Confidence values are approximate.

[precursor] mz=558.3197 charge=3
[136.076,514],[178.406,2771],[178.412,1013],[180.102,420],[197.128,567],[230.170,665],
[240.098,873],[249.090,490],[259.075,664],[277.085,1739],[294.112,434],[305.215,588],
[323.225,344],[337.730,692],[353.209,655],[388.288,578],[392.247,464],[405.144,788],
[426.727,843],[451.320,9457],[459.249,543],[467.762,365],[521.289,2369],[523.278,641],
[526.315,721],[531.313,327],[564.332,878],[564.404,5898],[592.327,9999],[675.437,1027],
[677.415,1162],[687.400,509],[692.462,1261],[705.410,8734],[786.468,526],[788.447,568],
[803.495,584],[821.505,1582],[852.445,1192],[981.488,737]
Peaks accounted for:
451.320	y1 +K(tmtpro)
564.404	y2 +L
692.462	y3 +Q
821.505	y4 +E
392.247	b1 +(tmtpro)-S
521.289	b2 +E
592.327	b3 +A
705.410	b4 +I
852.445	b5 +M(ox)
981.488	b6 +E
675.437	y3-17
803.495	y4-18
687.400	b4-18
788.447	b5-64
564.332	a3
677.415	a4
249.090	internal-M(ox)E-28
259.075	internal-M(ox)E-18
277.085	internal-M(ox)E
405.144	internal-M(ox)EQ
305.215	whole tag
Best hit: (tmtpro)-SEAIM(ox)EQLK(tmtpro) (very strong)
Mods: a TMTpro tag on the N-terminus, oxidation on M5 and a TMTpro tag on K9; Calculated monoisotopic mass: 1671.9363 Da; Precursor error: +0.6 ppm; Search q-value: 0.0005; Species: Homo sapiens; Precursor neutral mass: 1671.937 Da

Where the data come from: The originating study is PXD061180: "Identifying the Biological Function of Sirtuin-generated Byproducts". Sample source (organism): Homo sapiens. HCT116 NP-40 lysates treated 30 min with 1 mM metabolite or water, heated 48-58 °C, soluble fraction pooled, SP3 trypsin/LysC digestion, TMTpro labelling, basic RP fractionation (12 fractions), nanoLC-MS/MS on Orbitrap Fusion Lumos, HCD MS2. The sample: strain: HCT116; material: cell lysate; extract: soluble fraction after 48-58 °C heat gradient; multiplexed treatments: water control, O-acetyl-ADP-ribose, ADP-ribose, nicotinamide, NAD, AMP (1 mM each). Protease used: trypsin. Instrument = Orbitrap Fusion Lumos; fragmentation = HCD.